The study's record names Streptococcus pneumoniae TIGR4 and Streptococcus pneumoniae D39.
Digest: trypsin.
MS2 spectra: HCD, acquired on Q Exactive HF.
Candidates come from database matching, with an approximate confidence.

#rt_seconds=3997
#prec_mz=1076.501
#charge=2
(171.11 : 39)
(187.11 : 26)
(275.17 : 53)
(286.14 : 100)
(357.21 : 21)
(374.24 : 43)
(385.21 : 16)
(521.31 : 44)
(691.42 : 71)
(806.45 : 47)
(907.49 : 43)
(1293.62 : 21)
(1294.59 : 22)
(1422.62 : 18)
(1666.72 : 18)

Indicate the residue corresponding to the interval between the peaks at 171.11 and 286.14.
For a gap of 115.03, the match is aspartate (D), with residue mass 115.03.

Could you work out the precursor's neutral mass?
2150.987 Da [(m/z − 1.00728) × 2].

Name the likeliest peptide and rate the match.
GLDVTDEEGDDVTN(+0.98)GIFVGAK [very high]

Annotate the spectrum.
275.17 is y3, 374.24 is y4, 521.31 is y5, 691.42 is y7, 806.45 is y8, 907.49 is y9, 1293.62 is y13, 1666.72 is y16, 171.11 is b2, 286.14 is b3, 385.21 is b4, 357.21 is y4-NH3